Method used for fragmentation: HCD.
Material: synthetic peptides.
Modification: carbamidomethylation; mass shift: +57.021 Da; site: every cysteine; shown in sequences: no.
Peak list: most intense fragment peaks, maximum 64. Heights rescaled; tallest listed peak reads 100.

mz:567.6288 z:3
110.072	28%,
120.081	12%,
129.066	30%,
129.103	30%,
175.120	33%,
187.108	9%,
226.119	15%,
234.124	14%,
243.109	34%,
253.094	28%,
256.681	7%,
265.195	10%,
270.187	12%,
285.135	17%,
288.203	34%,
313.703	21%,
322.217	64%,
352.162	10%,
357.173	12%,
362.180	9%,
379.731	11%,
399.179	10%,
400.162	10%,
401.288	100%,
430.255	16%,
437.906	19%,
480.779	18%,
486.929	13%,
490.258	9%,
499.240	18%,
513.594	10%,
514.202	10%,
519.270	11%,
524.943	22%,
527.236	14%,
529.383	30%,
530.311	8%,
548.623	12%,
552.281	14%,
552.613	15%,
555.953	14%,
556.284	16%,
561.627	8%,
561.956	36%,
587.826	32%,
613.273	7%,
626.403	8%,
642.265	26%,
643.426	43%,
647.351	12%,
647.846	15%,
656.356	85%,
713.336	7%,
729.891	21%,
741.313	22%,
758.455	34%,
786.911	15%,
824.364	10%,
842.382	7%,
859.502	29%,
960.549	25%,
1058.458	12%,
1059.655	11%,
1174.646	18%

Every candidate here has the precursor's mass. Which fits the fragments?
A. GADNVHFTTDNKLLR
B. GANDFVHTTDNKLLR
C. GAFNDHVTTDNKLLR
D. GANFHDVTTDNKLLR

Option D: GANFHDVTTDNKLLR.

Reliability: 99%
Ion assignments: 175.120 y1 | 288.203 y2 | 401.288 y3 | 529.383 y4 | 265.195 y4++ | 643.426 y5 | 322.217 y5++ | 758.455 y6 | 379.731 y6++ | 859.502 y7 | 430.255 y7++ | 960.549 y8 | 480.779 y8++ | 530.311 y9++ | 1174.646 y10 | 587.826 y10++ | 656.356 y11++ | 729.891 y12++ | 486.929 y12+++ | 786.911 y13++ | 524.943 y13+++ | 548.623 y14+++ | 129.066 b2 | 243.109 b3 | 527.236 b5 | 642.265 b6 | 842.382 b8 | 1058.458 b10 | 256.681 y4-NH3++ | 626.403 y5-NH3 | 313.703 y5-NH3++ | 647.351 y11-H2O++ | 647.846 y11-NH3++ | 824.364 b8-H2O | 499.240 a5 | 561.627 precursor-H2O+++ | 561.956 precursor-NH3+++ | 253.094 int(HD) | 285.135 int(FH) | 352.162 int(HDV) | 399.179 int(NFH) | 400.162 int(FHD) | 514.202 int(NFHD) | 110.072 imm. H | 120.081 imm. F